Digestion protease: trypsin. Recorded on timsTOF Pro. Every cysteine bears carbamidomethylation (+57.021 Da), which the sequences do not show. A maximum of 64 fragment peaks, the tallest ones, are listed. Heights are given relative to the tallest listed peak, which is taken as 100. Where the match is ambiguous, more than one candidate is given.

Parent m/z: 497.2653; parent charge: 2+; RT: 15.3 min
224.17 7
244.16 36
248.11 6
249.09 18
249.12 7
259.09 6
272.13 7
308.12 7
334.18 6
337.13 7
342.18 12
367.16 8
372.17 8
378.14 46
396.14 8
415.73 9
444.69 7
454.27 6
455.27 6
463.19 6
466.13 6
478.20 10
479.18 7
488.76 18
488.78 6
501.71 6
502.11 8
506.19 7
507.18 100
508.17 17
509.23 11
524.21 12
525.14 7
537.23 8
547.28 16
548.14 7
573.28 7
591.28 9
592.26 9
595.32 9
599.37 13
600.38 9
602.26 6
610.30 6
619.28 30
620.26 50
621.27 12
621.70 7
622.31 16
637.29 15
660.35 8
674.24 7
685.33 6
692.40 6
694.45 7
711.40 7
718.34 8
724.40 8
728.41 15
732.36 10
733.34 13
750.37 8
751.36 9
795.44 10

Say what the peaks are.
y2 at 244.16 | b2-H2O at 248.11 | b2-NH3 at 249.09 | EE internal at 259.09 | a3 at 367.16 | EEL internal at 372.17 | b3-NH3 at 378.14 | precursor-NH3++ at 488.76 | b4-H2O at 506.19 | b4-NH3 at 507.18 | HEEL internal at 509.23 | b4 at 524.21 | y5 at 599.37 | b5-H2O at 619.28 | b5-NH3 at 620.26 | b5 at 637.29 | y6-NH3 at 711.40 | y6 at 728.41 | b6-H2O at 732.36 | b6-NH3 at 733.34 | b6 at 750.37

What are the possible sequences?
QHEELLPK (prob. 0.99)

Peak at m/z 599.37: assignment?
That peak, m/z 599.37, is y5: the last 5 residues (ELLPK), charge 1+.

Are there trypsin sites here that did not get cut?
No.

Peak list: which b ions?
b4, b5 and b6.

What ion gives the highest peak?
m/z 507.18 corresponds to b4-NH3, i.e. the first 4 residues (QHEE), charge 1+ after loss of ammonia.